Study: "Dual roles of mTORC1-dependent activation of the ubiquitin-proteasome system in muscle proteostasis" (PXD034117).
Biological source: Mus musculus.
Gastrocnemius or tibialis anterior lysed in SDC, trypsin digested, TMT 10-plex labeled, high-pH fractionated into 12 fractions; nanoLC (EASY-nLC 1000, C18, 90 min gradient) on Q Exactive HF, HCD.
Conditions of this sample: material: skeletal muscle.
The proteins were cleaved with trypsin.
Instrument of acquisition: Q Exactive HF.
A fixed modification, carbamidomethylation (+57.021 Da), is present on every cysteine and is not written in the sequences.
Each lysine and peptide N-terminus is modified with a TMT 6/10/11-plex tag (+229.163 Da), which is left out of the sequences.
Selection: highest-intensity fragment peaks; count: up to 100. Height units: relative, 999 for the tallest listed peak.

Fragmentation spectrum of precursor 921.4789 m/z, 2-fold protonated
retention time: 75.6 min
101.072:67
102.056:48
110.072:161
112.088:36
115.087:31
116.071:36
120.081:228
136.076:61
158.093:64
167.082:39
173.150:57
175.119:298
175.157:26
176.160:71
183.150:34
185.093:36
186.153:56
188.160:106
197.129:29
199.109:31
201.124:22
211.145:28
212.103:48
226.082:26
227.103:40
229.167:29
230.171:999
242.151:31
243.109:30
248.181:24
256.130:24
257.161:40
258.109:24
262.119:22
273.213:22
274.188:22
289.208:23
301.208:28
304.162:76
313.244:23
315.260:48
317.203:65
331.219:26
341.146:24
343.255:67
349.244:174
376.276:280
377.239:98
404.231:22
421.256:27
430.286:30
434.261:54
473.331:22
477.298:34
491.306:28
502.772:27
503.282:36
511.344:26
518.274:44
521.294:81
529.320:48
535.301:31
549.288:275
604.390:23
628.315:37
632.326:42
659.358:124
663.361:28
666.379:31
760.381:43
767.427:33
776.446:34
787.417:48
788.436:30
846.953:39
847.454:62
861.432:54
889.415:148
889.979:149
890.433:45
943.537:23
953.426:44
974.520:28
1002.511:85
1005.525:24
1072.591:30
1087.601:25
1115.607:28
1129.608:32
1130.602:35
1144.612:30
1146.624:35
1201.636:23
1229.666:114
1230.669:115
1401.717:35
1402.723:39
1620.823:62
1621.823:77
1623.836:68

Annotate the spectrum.
175.119 y1 +R, 274.188 y2 +V, 421.256 y3 +F, 535.301 y4 +N, 663.361 y5 +Q, 776.446 y6 +I, 1146.624 y9 +QEI, 377.239 b1 +F, 434.261 b2 +G, 549.288 b3 +D, 953.426 b6 +M(+15.99)QE, 158.093 y1-NH3, 257.161 y2-NH3, 404.231 y3-NH3, 518.274 y4-NH3, 1129.608 y9-NH3, 1229.666 y10-CH4SO, 1401.717 y12-CH4SO, 632.326 b4-CH4SO, 760.381 b5-CH4SO, 1002.511 b7-CH4SO, 349.244 a1, 521.294 a3, 101.072 imm Q, 102.056 imm E, 112.088 imm R-NH3, 120.081 imm F, 230.171 whole tag, 1130.602 y9-NH3 isotope, 1230.669 y10-CH4SO isotope, 1402.723 y12-CH4SO isotope

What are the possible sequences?
FGDM(+15.99)QEIIQNFVR (prob. 99%)